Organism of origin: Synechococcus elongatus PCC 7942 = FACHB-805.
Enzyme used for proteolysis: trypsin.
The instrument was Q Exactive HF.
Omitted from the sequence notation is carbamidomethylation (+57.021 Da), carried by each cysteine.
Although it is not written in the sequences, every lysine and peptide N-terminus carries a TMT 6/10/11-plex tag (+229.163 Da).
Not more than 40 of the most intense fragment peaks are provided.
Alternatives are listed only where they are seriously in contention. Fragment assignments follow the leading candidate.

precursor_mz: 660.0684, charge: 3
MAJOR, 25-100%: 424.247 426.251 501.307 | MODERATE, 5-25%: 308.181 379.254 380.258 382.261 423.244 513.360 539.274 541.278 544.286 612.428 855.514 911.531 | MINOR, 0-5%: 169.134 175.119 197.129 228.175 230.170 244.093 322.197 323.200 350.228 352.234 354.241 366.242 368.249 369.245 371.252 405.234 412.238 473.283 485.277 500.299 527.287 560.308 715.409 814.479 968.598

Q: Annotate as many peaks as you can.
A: y1 (175.119), y4 (473.283), y6 (715.409), y7 (814.479), y8 (911.531), b3 (513.360), b4 (612.428), b6 (855.514), b7 (968.598), whole tag (230.170)

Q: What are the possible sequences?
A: IGLVQDLVPVLEQVAR - very high, 99%

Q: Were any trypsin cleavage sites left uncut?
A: Missed cleavages: none.

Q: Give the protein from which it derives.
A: Chaperonin GroEL (groEL, P22879), residues 226 to 241; number of other genes with the same peptide: 1.